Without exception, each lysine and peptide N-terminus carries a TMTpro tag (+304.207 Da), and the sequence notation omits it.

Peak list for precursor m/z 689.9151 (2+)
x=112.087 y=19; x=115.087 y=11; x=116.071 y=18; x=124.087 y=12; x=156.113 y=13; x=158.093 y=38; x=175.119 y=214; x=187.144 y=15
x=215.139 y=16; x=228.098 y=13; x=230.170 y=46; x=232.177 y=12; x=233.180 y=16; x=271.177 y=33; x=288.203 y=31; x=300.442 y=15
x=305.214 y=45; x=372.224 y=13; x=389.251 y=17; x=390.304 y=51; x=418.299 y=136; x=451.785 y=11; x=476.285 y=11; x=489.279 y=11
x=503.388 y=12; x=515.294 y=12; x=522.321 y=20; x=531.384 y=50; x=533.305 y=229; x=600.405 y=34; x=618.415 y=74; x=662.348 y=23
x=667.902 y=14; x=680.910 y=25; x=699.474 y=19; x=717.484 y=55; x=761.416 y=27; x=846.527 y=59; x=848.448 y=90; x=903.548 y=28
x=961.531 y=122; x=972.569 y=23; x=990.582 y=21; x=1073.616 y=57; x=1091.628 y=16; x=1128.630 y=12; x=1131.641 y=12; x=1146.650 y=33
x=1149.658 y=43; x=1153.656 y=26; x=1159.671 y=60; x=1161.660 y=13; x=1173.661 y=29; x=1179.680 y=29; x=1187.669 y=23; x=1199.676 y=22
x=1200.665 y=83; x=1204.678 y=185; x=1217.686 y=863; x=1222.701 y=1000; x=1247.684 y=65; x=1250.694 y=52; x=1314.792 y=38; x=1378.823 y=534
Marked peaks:
* 112.087 = imm R-NH3
* 158.093 = y1-NH3
* 175.119 = y1
* 271.177 = y2-NH3
* 288.203 = y2
* 305.214 = intact tag
* 372.224 = y3-NH3
* 389.251 = y3
* 390.304 = a1
* 418.299 = b1
* 476.285 = y4
* 503.388 = a2
* 515.294 = y5-H2O
* 531.384 = b2
* 533.305 = y5
* 600.405 = b3-H2O
* 618.415 = b3
* 662.348 = y6
* 680.910 = precursor-H2O++
* 699.474 = b4-H2O
* 717.484 = b4
* 761.416 = y7
* 846.527 = b5
* 848.448 = y8
* 903.548 = b6
* 961.531 = y9
* 972.569 = b7-H2O
* 990.582 = b7
* 1073.616 = b8-H2O
* 1091.628 = b8
* 1378.823 = precursor
Putative peptide: LLSVEGSTLR
Probability: 99%
Elemental formula: C54[13C]7H108N14[15N]2O19
Monoisotopic mass: 1377.8152 Da
Mass error: +0.3 ppm
Protein match: Unconventional myosin-Ic (MYO1C, O00159)
Taxon: Homo sapiens
Observed mass: 1377.816 Da

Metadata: The origin of the sample is Homo sapiens. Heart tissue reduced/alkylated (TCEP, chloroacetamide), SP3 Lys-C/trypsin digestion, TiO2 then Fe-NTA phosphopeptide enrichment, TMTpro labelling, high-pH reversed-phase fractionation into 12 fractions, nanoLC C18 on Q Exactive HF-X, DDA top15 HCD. Protein cleavage by trypsin. Spectra were acquired on Q Exactive HF-X. These are deconvoluted peaks, so an ion of higher charge, the precursor included, can appear at its 1+ m/z.